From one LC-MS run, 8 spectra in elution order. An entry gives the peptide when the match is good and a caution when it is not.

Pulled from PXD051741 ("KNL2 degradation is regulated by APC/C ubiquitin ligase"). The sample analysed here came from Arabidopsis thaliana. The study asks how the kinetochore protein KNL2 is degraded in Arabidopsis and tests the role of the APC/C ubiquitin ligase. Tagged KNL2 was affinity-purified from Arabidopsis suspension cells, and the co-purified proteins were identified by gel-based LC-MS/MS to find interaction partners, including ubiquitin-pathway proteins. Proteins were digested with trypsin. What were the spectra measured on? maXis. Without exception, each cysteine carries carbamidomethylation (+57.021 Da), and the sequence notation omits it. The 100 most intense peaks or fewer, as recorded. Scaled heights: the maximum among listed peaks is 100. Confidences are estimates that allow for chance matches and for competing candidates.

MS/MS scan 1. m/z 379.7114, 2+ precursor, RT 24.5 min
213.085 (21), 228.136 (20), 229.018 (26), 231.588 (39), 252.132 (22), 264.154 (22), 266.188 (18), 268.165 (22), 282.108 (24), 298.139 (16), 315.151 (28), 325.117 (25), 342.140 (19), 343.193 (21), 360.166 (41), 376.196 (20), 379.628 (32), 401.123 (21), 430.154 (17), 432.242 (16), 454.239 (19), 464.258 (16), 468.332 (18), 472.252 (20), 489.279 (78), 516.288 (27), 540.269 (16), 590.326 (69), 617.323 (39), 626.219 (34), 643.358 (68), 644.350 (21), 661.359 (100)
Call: none found

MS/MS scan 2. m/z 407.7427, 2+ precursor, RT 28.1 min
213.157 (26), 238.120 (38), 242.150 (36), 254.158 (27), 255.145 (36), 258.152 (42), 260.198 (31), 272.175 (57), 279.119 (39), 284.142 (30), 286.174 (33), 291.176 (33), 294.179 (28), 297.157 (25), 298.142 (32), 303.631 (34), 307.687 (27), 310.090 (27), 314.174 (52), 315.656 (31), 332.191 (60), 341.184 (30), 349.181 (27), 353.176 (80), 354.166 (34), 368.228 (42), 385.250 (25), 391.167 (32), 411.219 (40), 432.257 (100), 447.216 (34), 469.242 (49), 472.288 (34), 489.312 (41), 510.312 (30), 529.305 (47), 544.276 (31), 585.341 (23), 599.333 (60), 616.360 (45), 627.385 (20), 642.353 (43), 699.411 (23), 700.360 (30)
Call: unassigned

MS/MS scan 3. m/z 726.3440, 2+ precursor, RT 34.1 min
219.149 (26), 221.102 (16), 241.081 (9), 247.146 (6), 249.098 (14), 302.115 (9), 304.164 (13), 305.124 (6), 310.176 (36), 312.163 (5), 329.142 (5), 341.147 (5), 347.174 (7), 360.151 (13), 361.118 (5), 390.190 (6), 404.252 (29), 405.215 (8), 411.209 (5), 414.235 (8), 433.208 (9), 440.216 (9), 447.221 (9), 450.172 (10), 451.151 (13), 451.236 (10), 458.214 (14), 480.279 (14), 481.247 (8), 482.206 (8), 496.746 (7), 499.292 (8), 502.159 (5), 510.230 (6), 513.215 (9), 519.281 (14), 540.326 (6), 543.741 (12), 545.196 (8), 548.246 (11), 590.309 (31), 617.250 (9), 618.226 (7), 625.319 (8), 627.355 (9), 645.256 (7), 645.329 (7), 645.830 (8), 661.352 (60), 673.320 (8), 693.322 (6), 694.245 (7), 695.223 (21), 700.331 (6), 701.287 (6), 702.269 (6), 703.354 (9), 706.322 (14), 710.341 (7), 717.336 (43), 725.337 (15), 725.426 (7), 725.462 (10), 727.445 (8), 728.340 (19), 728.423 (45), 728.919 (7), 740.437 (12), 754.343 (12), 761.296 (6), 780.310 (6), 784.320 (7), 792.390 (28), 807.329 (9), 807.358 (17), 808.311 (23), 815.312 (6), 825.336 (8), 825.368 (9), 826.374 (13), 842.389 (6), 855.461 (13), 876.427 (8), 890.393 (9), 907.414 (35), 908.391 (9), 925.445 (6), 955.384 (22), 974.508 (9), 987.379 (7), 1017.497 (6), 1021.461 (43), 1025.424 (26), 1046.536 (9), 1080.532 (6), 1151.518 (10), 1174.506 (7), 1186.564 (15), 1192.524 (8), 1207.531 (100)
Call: QHSDEDIFAVYK - probable, 90%
Peak labels:
249.098 b2-NH3
310.176 y2
447.221 internal-DIFA
450.172 b4-H2O
480.279 y4
481.247 internal-FAVY
513.215 b9-H2O^2
627.355 y5
694.245 b6-H2O
695.223 b6-NH3
717.336 precursor-H2O^2
740.437 y6
807.329 b7-H2O
808.311 b7-NH3
825.336 b7
855.461 y7
955.384 b8-NH3
1025.424 b9-H2O
1186.564 y10

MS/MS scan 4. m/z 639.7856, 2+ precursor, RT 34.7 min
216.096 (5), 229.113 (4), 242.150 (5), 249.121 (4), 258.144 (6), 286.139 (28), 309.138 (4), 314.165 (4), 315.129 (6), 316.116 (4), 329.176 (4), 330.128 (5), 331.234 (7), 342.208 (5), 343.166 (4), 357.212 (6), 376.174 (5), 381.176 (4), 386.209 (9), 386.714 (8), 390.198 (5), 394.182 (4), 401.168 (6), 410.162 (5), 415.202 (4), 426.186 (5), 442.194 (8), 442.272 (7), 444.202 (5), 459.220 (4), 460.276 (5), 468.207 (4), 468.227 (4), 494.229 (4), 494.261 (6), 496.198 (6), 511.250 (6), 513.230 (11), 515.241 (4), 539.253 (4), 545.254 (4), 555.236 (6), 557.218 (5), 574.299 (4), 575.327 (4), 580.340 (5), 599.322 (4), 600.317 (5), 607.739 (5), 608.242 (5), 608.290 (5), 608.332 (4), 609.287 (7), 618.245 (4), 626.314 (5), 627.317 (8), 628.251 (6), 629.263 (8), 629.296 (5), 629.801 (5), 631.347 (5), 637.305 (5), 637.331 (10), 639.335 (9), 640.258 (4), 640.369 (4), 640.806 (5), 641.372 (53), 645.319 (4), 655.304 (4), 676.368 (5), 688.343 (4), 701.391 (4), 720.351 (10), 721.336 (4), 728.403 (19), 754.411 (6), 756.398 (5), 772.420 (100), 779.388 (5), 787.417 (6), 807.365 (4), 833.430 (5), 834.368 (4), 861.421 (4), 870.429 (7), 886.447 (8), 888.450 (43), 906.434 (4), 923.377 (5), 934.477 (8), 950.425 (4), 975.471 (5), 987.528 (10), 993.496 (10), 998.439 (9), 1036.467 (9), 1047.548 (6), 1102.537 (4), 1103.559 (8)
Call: unassigned

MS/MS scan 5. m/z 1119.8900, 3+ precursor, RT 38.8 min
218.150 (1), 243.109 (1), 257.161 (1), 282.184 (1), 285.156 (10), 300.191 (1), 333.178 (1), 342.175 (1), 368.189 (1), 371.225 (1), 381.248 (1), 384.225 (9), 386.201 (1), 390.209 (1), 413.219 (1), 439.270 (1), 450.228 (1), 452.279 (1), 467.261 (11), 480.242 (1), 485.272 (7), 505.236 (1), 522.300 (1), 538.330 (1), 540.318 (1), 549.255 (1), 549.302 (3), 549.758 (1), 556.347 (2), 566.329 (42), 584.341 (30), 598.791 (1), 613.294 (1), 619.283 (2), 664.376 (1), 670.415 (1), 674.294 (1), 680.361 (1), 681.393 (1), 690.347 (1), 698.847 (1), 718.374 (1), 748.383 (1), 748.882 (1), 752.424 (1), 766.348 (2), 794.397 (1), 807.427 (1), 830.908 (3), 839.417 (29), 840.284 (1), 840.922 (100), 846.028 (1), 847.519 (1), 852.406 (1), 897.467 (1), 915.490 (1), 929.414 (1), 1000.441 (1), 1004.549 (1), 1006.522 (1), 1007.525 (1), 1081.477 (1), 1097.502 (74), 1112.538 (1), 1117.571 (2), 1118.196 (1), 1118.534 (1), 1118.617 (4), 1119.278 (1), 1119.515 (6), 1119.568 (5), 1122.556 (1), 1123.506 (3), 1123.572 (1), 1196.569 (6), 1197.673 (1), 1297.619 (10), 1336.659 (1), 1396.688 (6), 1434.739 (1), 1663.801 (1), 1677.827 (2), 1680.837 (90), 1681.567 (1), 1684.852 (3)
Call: unassigned

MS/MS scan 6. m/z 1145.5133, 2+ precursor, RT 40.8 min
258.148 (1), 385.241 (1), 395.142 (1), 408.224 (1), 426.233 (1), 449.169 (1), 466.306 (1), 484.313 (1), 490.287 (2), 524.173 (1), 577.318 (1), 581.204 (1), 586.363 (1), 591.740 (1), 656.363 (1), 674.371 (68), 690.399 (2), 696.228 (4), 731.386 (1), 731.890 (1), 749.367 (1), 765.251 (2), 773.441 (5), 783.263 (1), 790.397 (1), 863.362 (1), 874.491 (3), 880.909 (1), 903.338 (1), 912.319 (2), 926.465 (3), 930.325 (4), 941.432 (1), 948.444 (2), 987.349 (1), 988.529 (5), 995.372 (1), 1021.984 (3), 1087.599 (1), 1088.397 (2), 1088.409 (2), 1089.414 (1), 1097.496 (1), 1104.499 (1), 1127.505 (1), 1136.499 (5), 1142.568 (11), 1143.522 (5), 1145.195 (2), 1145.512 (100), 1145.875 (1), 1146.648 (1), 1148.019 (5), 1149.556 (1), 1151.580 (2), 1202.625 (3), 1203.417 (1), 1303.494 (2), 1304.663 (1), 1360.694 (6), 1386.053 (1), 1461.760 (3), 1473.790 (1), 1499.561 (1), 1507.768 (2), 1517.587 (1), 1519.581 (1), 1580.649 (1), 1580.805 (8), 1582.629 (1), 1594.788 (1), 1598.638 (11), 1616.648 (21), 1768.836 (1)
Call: not identified

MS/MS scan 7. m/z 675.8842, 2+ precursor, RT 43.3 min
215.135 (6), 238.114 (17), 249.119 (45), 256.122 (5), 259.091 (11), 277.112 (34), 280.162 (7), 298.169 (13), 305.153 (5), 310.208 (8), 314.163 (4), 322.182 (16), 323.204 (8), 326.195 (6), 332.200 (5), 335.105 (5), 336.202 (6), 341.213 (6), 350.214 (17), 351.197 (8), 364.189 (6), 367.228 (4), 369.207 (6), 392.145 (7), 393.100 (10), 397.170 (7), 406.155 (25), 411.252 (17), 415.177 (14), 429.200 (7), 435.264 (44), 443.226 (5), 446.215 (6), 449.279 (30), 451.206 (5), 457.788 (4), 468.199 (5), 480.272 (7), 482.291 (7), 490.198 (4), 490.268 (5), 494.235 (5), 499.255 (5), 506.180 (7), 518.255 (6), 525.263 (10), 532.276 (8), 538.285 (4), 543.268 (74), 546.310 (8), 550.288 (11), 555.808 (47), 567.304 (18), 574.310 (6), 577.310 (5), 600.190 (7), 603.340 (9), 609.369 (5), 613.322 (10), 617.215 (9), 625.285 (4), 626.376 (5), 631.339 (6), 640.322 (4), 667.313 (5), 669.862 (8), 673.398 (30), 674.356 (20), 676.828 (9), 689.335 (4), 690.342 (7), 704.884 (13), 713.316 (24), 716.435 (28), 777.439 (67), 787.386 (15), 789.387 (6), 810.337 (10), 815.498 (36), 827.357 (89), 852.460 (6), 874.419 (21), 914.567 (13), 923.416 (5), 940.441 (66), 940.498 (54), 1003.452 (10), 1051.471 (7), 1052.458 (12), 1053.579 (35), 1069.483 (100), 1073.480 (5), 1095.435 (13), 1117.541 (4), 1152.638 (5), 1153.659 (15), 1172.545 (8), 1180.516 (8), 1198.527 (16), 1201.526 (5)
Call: TPVLYPLSYGLK - favoured, 80%
Peak labels:
280.162 b3-H2O
298.169 b3
411.252 b4
480.272 y4
567.304 y5
574.310 b5
777.439 y7
940.498 y8
1053.579 y9
1152.638 y10

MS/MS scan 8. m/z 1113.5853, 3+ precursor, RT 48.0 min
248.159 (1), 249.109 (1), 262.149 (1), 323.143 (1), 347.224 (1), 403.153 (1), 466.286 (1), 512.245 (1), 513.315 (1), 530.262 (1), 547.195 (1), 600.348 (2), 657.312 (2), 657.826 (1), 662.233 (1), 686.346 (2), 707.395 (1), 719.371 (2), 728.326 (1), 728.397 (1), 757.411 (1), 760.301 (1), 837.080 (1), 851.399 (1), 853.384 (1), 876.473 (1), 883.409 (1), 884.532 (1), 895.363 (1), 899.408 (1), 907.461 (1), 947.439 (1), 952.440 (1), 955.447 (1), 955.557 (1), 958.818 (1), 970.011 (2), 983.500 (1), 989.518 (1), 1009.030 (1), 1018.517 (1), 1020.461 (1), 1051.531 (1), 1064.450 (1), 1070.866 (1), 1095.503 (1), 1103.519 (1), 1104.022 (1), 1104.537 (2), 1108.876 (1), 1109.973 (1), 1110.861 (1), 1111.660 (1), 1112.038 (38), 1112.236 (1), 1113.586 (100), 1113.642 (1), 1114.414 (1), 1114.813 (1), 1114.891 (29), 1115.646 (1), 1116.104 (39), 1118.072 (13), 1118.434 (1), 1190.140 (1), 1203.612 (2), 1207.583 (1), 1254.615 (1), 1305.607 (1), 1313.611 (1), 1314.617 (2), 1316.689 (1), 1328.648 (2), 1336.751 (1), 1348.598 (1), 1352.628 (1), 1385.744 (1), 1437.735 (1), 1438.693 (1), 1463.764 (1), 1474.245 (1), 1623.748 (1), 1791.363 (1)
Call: unknown
Part of the spectrum fits: SSEDQNVFIVNDFQSPLQR [z=2] - y4 513.315, y5 600.348, b9 1020.461, y9 1104.537, y10 1203.612, y11 1316.689, b12 1348.598, y12 1463.764